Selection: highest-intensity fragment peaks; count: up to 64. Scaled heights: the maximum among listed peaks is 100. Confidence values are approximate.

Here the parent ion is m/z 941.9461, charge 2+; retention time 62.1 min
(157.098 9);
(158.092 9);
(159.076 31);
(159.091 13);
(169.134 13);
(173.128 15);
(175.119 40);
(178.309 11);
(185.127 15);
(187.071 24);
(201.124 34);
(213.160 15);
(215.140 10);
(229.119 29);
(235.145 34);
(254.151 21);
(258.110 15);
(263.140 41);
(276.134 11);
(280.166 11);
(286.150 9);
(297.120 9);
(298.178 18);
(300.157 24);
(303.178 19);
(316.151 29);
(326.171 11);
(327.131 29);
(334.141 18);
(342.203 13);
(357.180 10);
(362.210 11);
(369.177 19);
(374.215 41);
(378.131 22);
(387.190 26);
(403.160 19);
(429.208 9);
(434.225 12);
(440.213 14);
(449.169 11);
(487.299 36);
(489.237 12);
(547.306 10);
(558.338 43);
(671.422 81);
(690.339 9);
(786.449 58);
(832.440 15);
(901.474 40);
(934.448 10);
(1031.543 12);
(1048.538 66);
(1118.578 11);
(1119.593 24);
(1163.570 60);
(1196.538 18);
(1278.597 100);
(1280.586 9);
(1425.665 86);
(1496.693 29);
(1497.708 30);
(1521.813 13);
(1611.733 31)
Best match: ASIDAFDN(deam)FDN(deam)IALAQR, confident
Modifications: deamidation on N8 and deamidation on N11
Theoretical neutral mass: 1881.8745 Da
Explained intensity: 70%
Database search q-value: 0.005
Measured neutral mass: 1881.878 Da
Fragment ions:
| m/z | ion |
|---|---|
| 158.092 | y1-NH3 |
| 159.076 | b2 |
| 173.128 | internal-SI-CO |
| 175.119 | y1 |
| 185.127 | internal-IA |
| 187.071 | internal-DA |
| 201.124 | internal-SI |
| 229.119 | internal-ID |
| 254.151 | b3-H2O |
| 286.150 | y2-NH3 |
| 300.157 | internal-IDA |
| 303.178 | y2 |
| 316.151 | internal-SID |
| 334.141 | internal-DAF |
| 369.177 | b4-H2O |
| 374.215 | y3 |
| 378.131 | internal-FDN(deam) |
| 387.190 | b4 |
| 440.213 | b5-H2O |
| 449.169 | internal-DAFD |
| 487.299 | y4 |
| 558.338 | y5 |
| 671.422 | y6 |
| 786.449 | y7 |
| 901.474 | y8 |
| 1048.538 | y9 |
| 1163.570 | y10 |
| 1278.597 | y11 |
| 1425.665 | y12 |
| 1496.693 | y13 |
| 1497.708 | y13 iso1 |
| 1611.733 | y14 |

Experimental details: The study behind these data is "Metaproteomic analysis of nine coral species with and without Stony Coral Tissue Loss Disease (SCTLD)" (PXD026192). Sample conditions: organism: Pseudodiploria clivosa; material: coral nubbin (tissue with skeleton). The digest was prepared with trypsin. The experiment used Orbitrap Fusion Lumos as its mass spectrometer.